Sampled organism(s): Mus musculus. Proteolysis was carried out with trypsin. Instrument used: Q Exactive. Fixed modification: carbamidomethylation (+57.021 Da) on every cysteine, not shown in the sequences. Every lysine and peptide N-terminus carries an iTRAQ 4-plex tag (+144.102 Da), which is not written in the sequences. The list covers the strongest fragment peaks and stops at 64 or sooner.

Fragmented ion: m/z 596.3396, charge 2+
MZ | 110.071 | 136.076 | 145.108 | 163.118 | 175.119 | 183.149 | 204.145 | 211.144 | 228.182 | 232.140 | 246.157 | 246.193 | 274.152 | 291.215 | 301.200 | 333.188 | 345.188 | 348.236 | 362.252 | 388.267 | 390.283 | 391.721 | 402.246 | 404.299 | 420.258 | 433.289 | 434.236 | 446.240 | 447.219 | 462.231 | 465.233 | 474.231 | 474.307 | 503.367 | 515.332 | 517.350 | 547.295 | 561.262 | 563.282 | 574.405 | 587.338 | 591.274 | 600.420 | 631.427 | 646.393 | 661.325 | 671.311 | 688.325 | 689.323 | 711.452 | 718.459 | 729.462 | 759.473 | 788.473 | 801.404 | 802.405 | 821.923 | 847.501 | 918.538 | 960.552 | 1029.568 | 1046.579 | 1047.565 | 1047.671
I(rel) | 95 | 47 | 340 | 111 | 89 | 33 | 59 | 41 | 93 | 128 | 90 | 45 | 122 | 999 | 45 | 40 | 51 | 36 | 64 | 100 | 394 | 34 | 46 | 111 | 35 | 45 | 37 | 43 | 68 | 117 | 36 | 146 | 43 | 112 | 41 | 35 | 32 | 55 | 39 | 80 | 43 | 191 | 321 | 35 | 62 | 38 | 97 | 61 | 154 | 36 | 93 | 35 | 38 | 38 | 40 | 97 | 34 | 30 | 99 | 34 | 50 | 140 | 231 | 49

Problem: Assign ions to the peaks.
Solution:
| m/z | ion |
|---|---|
| 291.215 | y1 |
| 390.283 | y2 |
| 503.367 | y3 |
| 631.427 | y4 |
| 718.459 | y5 |
| 847.501 | y6 |
| 918.538 | y7 |
| 274.152 | b1 |
| 345.188 | b2 |
| 474.231 | b3 |
| 561.262 | b4 |
| 689.323 | b5 |
| 802.405 | b6 |
| 671.311 | b5-H2O |
| 246.157 | a1 |
| 446.240 | a3 |
| 661.325 | a5 |
| 587.338 | precursor-H2O^2+ |
| 145.108 | whole tag |

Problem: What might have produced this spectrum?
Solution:
- EAESQLVK (90%)